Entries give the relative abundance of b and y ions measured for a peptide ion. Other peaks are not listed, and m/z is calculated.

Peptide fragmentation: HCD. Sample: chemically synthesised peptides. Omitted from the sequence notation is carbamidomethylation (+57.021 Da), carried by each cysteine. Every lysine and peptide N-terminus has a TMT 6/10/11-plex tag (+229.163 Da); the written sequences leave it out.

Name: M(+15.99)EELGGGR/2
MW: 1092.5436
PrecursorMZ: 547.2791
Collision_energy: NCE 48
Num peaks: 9
175.119 100 y1+
232.140 7 y2+
289.162 6 y3+
346.183 20 y4+
377.206 4 b1+
459.267 45 y5+
588.310 33 y6+
635.291 6 b3+
717.353 28 y7+

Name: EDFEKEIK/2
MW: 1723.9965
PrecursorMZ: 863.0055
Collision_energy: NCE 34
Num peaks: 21
359.213 19 b1+
376.276 57 y1+
474.240 64 b2+
488.334 27 y4++
489.360 39 y2+
552.855 3 y5++
554.308 3 b5++
618.402 14 y3+
618.829 25 b6++
621.308 8 b3+
626.389 100 y6++
675.371 20 b7++
683.903 30 y7++
750.351 19 b4+
975.660 17 y4+
1104.703 5 y5+
1107.609 11 b5+
1236.651 24 b6+
1251.771 20 y6+
1349.735 14 b7+
1366.798 9 y7+

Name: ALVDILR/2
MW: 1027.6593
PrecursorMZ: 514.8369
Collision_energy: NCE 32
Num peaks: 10
175.119 43 y1+
301.207 9 b1+
401.287 78 y3+
414.291 9 b2+
513.360 9 b3+
615.382 4 y5+
628.387 100 b4+
728.466 9 y6+
741.471 35 b5+
854.555 22 b6+

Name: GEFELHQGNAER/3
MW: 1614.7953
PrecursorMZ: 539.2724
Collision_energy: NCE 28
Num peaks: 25
175.119 27 y1+
287.192 1 b1+
304.162 3 y2+
337.664 4 y6++
375.199 4 y3+
406.194 84 y7++
416.234 11 b2+
462.736 58 y8++
471.748 75 b6++
489.242 7 y4+
527.257 4 y9++
535.777 65 b7++
546.263 100 y5+
563.303 15 b3+
564.288 11 b8++
600.791 6 y10++
621.309 6 b9++
656.828 8 b10++
674.322 90 y6+
692.345 73 b4+
721.349 15 b11++
805.429 66 b5+
811.381 17 y7+
924.465 2 y8+
942.488 6 b6+

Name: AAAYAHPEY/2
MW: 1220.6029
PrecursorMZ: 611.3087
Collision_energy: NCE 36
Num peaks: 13
182.081 2 y1+
301.207 5 b1+
311.124 3 y2+
372.244 9 b2+
390.172 3 y6++
407.724 7 b6++
408.177 22 y3+
443.282 28 b3+
456.250 1 b7++
520.772 3 b8++
606.345 66 b4+
677.382 100 b5+
814.441 13 b6+

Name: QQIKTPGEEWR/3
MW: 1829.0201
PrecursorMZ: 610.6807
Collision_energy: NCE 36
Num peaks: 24
175.119 40 y1+
358.229 20 b1+
361.198 98 y2+
387.182 2 y6++
478.818 28 b4++
486.287 19 b2+
490.241 14 y3+
529.342 43 b5++
599.371 11 b3+
606.379 9 b7++
616.335 9 y8++
619.283 1 y4+
670.901 48 b8++
672.877 10 y9++
676.305 4 y5+
735.422 100 b9++
736.907 19 y10++
773.358 34 y6+
828.461 20 b10++
874.405 12 y7+
956.629 2 b4+
1231.663 3 y8+
1344.747 1 y9+
1472.806 1 y10+

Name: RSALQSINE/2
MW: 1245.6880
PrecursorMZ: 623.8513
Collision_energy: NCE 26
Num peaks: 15
148.060 3 y1+
262.103 29 y2+
375.187 2 y3+
393.245 13 b5++
436.761 30 b6++
462.219 3 y4+
493.303 55 b7++
544.340 2 b3+
550.325 100 b8++
590.278 3 y5+
657.424 6 b4+
785.483 15 b5+
872.515 18 b6+
985.599 35 b7+
1099.642 5 b8+

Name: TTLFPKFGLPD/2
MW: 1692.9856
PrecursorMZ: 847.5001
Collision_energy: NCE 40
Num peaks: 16
231.098 49 y2+
331.218 41 b1+
344.182 2 y3+
432.266 75 b2+
545.350 100 b3+
573.868 40 b6++
647.402 31 b7++
675.913 80 b8++
692.418 87 b4+
732.455 17 b9++
789.471 3 b5+
905.529 3 y6+
1002.582 27 y7+
1149.651 6 y8+
1262.735 2 y9+
1350.819 2 b8+

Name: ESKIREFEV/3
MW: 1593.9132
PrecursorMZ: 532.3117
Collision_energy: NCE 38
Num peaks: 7
118.086 47 y1+
359.213 29 b1+
402.255 100 b3++
458.797 79 b4++
575.345 18 y7++
618.861 47 y8++
739.424 21 b8++

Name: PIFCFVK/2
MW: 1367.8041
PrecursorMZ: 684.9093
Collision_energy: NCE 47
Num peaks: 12
327.223 14 b1+
376.276 100 y1+
440.307 86 b2+
475.344 38 y2+
587.375 44 b3+
622.413 23 y3+
747.406 39 b4+
782.443 22 y4+
894.474 11 b5+
929.512 15 y5+
993.543 4 b6+
1042.596 3 y6+

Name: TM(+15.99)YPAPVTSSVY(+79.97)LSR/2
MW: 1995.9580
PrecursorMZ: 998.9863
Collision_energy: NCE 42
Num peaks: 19
175.119 66 y1+
262.151 27 y2+
331.218 100 b1+
375.235 14 y3+
478.253 38 b2+
618.265 12 y4+
641.317 23 b3+
738.369 3 b4+
804.365 14 y6+
809.406 23 b5+
891.397 18 y7+
992.445 18 y8+
1005.528 3 b7+
1091.513 5 y9+
1106.575 3 b8+
1188.566 29 y10+
1259.603 11 y11+
1356.656 25 y12+
1519.719 3 y13+

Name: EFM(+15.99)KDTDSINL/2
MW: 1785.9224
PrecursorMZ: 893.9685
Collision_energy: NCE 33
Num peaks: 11
246.145 11 y2+
359.213 37 b1+
506.281 12 b2+
563.304 45 b5++
613.828 5 b6++
662.336 5 y6+
671.342 100 b7++
714.858 52 b8++
771.400 40 b9++
828.421 50 b10++
1134.620 4 y8+